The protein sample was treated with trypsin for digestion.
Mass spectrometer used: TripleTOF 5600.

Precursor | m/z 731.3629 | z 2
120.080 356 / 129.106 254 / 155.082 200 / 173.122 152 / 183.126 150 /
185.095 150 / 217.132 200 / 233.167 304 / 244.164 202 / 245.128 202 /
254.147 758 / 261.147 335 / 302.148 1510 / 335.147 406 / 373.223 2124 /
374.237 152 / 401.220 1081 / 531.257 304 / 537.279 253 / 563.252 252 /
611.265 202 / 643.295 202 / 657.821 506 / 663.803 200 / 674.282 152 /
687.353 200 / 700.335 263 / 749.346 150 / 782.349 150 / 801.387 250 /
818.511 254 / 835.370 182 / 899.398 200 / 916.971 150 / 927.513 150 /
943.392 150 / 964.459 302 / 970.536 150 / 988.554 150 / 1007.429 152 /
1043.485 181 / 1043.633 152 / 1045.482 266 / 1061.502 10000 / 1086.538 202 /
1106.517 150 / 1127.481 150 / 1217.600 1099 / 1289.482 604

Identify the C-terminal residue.
It is arginine (R).

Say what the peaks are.
537.279 y4; 700.335 y5; 801.387 y6; 964.459 y7; 1061.502 y8; 531.257 y8++; 1217.600 y10; 657.821 y11++; 245.128 b2; 302.148 b3; 401.220 b4; 1043.485 y8-H2O; 217.132 a2; 373.223 a4; 155.082 internal-PG; 120.080 F immonium

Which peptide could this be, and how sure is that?
  FPGVPYTYFSQR (confidence 0.99)

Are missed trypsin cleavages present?
No.

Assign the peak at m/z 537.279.
It is y4 at m/z 537.279: the last 4 residues (FSQR), charge 1+.

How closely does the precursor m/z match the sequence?
Computed m/z 731.3617, giving +1.6 ppm error.

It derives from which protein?
Phospholipase D (E5676_scaffold655G001730, A0A5D3E0E7), residues 164 to 175.